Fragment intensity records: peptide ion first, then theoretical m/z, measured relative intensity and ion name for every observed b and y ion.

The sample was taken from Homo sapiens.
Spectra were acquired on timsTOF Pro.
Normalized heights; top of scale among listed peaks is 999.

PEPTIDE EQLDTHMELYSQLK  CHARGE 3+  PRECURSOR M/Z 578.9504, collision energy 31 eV
258.108[416] (b2)
260.197[440] (y2)
376.221[969] (y6++)
388.255[898] (y3)
475.287[494] (y4)
549.250[464] (b9++)
574.792[535] (y9++)
587.267[357] (b5)
625.316[422] (y10++)
638.351[416] (y5)
674.298[589] (b11++)
682.829[999] (y11++)
724.326[470] (b6)
738.327[131] (b12++)
739.371[452] (y12++)
751.435[375] (y6)
794.869[375] (b13++)
880.477[297] (y7)
1011.518[190] (y8)

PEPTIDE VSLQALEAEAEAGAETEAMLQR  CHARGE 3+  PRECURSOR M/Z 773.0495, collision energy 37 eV
303.178[310] (y2)
416.262[832] (y3)
428.250[236] (b4)
499.287[496] (b5)
547.302[899] (y4)
612.372[403] (b6)
618.339[999] (y5)
741.414[974] (b7)
747.382[236] (y6)
812.451[763] (b8)
848.429[261] (y7)
941.494[366] (b9)
977.472[354] (y8)
1012.531[440] (b10)
1048.509[465] (y9)
1105.531[496] (y10)
1141.573[174] (b11)
1176.568[645] (y11)
1212.611[242] (b12)
1269.632[310] (b13)
1305.610[279] (y12)
1340.669[285] (b14)

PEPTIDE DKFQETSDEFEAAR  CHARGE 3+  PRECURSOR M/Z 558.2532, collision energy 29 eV
246.156[500] (y2)
260.132[581] (b4++)
297.156[662] (y5++)
317.193[331] (y3)
446.236[871] (y4)
513.230[633] (y9++)
519.256[639] (b4)
593.304[999] (y5)
648.299[360] (b5)
715.315[168] (y12++)
722.347[447] (y6)
749.346[372] (b6)
836.378[256] (b7)
837.374[459] (y7)
924.406[581] (y8)
951.405[267] (b8)
1025.453[412] (y9)
1080.448[302] (b9)

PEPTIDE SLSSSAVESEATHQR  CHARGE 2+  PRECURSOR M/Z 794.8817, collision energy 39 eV
288.155[408] (b3)
303.178[478] (y2)
375.187[471] (b4)
440.236[698] (y3)
533.257[534] (b6)
541.284[383] (y4)
612.321[999] (y5)
741.364[440] (y6)
761.368[452] (b8)
828.396[465] (y7)
848.400[364] (b9)
957.438[628] (y8)
1056.507[886] (y9)
1127.544[421] (y10)
1214.576[251] (y11)
1301.608[346] (y12)

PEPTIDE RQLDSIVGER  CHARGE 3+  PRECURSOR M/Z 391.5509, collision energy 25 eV
285.167[999] (b2)
304.162[237] (y2)
357.201[227] (b6++)
361.183[620] (y3)
398.251[500] (b3)
460.251[974] (y4)
513.278[479] (b4)
573.336[232] (y5)
600.310[404] (b5)
660.367[560] (y6)
713.394[237] (b6)